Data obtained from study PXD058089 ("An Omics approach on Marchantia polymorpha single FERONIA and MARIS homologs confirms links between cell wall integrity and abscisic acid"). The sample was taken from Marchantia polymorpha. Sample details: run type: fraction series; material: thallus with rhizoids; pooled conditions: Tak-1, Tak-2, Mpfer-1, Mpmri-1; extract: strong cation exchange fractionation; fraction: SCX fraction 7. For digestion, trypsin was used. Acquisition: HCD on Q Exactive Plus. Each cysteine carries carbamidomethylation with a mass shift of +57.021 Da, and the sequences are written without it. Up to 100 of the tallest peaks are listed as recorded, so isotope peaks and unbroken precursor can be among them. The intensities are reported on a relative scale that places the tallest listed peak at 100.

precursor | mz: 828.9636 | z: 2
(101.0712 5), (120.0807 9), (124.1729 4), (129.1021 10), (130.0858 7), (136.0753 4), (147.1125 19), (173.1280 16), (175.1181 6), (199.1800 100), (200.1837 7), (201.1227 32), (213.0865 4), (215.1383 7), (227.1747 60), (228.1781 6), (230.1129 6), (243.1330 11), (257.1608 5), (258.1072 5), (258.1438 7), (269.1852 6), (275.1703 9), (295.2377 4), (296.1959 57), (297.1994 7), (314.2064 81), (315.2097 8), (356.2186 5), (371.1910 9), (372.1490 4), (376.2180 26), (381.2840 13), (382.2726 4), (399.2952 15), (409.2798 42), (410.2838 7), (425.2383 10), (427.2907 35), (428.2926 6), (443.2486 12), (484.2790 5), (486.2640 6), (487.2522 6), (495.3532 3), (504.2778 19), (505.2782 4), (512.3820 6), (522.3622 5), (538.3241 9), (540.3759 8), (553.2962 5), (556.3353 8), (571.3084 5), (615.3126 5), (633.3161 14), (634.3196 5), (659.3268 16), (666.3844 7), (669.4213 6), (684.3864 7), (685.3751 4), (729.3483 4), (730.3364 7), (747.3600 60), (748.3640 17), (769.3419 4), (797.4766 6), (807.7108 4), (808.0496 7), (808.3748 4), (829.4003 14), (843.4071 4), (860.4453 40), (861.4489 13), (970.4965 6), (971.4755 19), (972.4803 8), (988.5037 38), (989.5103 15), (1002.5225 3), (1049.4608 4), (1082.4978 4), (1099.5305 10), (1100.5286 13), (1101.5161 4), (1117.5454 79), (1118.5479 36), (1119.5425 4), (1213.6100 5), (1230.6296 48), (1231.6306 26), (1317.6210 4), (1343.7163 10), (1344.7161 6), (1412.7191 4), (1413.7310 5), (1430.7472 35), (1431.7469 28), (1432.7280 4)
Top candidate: LISLLEQINEQTQK, confident, 99%
Mods: none; Mass error: +2.0 ppm; Intensity explained: 87%; Neutral mass: 1655.913 Da; Order not shown by the fragments: none
Fragment ions: immonium Q = 101.0712, y1-H2O = 129.1021, y1-NH3 = 130.0858, y1 = 147.1125, int IS-CO = 173.1280, a2 = 199.1800, a2 isotope = 200.1837, int IS = 201.1227, int LE-CO = 215.1383, b2 = 227.1747, b2 isotope = 228.1781, int QT = 230.1129, int LE = 243.1330, y2-H2O = 257.1608, int EQ = 258.1072, y2-NH3 = 258.1438, y2 = 275.1703, b3-H2O = 296.1959, b3-H2O isotope = 297.1994, b3 = 314.2064, b3 isotope = 315.2097, int LLE = 356.2186, int LEQ = 371.1910, int NEQ = 372.1490, y3 = 376.2180, a4 = 399.2952, b4-H2O = 409.2798, b4-H2O isotope = 410.2838, b4 = 427.2907, b4 isotope = 428.2926, int SLLE = 443.2486, int LLEQ = 484.2790, y4-H2O = 486.2640, y4-NH3 = 487.2522, y4 = 504.2778, y4 isotope = 505.2782, a5 = 512.3820, b5-H2O = 522.3622, b5 = 540.3759, y5-H2O = 615.3126, y5 = 633.3161, y5 isotope = 634.3196, b6 = 669.4213, y6-H2O = 729.3483, y6-NH3 = 730.3364, y6 = 747.3600, y6 isotope = 748.3640, b7 = 797.4766, y7 = 860.4453, y7 isotope = 861.4489, y8-H2O = 970.4965, y8-NH3 = 971.4755, y8-NH3 isotope = 972.4803, y8 = 988.5037, y8 isotope = 989.5103, y9-H2O = 1099.5305, y9-NH3 = 1100.5286, y9 = 1117.5454, y9 isotope = 1118.5479, y9 2nd isotope = 1119.5425, y10-NH3 = 1213.6100, y10 = 1230.6296, y10 isotope = 1231.6306, y11 = 1343.7163, y11 isotope = 1344.7161, y12-NH3 = 1413.7310, y12 = 1430.7472, y12 isotope = 1431.7469